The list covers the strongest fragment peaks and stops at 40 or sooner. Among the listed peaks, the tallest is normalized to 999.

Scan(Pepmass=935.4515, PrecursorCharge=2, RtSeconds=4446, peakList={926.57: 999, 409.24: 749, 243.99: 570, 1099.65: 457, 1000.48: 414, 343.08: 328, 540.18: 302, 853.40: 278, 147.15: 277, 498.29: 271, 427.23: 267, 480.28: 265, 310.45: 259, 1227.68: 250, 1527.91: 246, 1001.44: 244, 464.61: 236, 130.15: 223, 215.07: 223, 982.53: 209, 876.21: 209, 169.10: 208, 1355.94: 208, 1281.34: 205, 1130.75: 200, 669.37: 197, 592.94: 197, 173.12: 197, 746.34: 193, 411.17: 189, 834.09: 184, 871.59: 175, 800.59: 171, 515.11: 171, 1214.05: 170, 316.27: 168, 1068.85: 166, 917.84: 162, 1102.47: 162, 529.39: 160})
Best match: QDVTAQQVETMVETYK
Reliability: almost certain
Mods: none
Calculated mass: 1868.8826 Da
Precursor mass error: +3.1 ppm
Cleavages seen: 10 of 15
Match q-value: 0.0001
Protein's organism: Methylorubrum extorquens
Measured neutral mass: 1868.888 Da
Residues the ladder does not order: Q1-D2, T4-A5, E9-V12
What each peak is: y1 at 147.15 | y2 at 310.45 | y3 at 411.17 | y4 at 540.18 | y8 at 1000.48 | y9 at 1099.65 | y10 at 1227.68 | y11 at 1355.94 | y13 at 1527.91 | b2 at 243.99 | b3 at 343.08 | b5 at 515.11 | y1-NH3 at 130.15 | y11-H2O++ at 669.37 | b4-NH3 at 427.23 | b5-NH3 at 498.29 | b8-NH3 or y7-H2O at 853.40 | y7 or y15++ at 871.59 | b9-NH3 or y8-H2O at 982.53 | prec-H2O++ at 926.57 | y8 M+1 at 1001.44

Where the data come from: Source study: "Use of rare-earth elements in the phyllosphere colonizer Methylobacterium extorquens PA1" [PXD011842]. The analysed material came from Methylorubrum extorquens PA1. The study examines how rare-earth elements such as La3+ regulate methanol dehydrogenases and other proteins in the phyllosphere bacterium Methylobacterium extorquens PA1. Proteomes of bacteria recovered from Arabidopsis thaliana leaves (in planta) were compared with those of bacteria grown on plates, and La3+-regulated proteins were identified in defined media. The sample: strain: PA1; material: bacterial cells. The sample was digested using trypsin. MS instrument: Orbitrap Fusion | fragmentation: HCD. The fragment scans are low resolution (about ±0.5 m/z).